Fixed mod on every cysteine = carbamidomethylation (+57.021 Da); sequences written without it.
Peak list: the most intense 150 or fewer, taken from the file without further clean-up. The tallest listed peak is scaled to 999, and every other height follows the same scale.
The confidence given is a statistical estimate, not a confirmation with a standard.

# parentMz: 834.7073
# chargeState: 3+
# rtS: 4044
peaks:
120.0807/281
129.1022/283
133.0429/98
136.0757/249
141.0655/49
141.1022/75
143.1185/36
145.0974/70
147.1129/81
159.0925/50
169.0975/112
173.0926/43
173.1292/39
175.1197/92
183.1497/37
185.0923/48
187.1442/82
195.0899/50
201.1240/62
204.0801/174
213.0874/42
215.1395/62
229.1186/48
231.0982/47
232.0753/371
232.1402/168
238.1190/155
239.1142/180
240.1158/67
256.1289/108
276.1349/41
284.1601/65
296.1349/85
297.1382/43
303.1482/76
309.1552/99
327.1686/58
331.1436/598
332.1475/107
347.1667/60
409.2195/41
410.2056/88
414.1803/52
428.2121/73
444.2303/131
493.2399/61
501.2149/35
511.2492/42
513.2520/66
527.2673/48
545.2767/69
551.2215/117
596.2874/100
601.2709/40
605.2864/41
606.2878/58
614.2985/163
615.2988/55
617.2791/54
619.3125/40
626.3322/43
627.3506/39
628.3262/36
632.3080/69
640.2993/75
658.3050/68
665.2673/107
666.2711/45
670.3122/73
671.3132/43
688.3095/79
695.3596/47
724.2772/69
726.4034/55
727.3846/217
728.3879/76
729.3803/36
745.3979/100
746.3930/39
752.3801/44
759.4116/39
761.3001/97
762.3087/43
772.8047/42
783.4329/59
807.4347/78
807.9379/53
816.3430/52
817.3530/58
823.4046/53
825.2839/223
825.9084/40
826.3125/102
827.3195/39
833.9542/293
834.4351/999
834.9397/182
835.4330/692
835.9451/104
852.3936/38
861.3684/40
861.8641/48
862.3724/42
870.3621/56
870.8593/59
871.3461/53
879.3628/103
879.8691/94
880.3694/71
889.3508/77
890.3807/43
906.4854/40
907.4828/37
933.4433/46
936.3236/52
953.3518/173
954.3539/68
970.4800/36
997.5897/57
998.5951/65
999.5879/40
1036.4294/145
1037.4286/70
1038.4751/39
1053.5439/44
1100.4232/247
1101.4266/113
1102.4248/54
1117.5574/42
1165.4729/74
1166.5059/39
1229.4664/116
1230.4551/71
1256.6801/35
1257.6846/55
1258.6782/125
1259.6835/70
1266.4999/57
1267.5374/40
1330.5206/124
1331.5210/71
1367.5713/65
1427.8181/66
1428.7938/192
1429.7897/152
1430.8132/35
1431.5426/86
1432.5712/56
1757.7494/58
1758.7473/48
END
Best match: CAVITSIPASATTEFQCNGM(ox)DGR (confidence 99%)
Elemental formula: C101H164N30O38S3; Calculated mass: 2501.0985 Da; Mass error: +0.6 ppm; Explained intensity: 47%; From protein: Fucose binding lectin (B5AXH0); Species: Dicentrarchus labrax; Precursor neutral mass: 2501.100 Da; Order not fixed by the main ion series: C1-A2, P8-A11, G19-M20
Interpreted peaks:
331.1436 b3
232.0753 b2
120.0807 Imm-F
1100.4232 y9
825.2839 y7
727.3846 b7-H2O
204.0801 a2
953.3518 y8
232.1402 y2
614.2985 b6-H2O
238.1190 int. PAS-H2O
1036.4294 y9-CH4SO
444.2303 b4
1330.5206 y11
551.2215 y5
1229.4664 y10
1101.4266 y9 M+1
169.0975 int. PA
256.1289 int. PAS
665.2673 y6
332.1475 int. TTE
879.3628 y16++
745.3979 b7
133.0429 a1
761.3001 y7-CH4SO
879.8691 y16++ M+1
175.1197 y1
1431.5426 y12
187.1442 int. IT-CO
303.1482 a3
728.3879 b7-H2O M+1
141.1022 int. PA-CO
1165.4729 y10-CH4SO
428.2121 int. PASAT
880.3694 y16++ M+2
1331.5210 y11 M+1
145.0974 int. AT-CO
1037.4286 y9-CH4SO M+1
632.3080 b6
545.2767 b5
954.3539 y8 M+1
1367.5713 y12-CH4SO
201.1240 int. SI
215.1395 int. IT
347.1667 y3
870.8593 y16-H2O++ M+1
327.1686 int. PASA
1757.7494 y16
870.3621 y16-H2O++
615.2988 b6-H2O M+1
1102.4248 y9 M+2
936.3236 y8-NH3
527.2673 b5-H2O
1758.7473 y16 M+1
231.0982 int. TE
666.2711 y6 M+1
1053.5439 b11-H2O
173.0926 int. AT
762.3087 y7-CH4SO M+1
213.0874 int. TE-H2O
276.1349 int. FQ
601.2709 y6-CH4SO
173.1292 int. SI-CO

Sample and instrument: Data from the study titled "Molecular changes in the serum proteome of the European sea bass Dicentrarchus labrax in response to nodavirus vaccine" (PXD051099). Sample source (organism): Dicentrarchus labrax. Conditions of this sample: material: blood serum. Protein cleavage by trypsin. Mass spectrometer used: Orbitrap Exploris 480.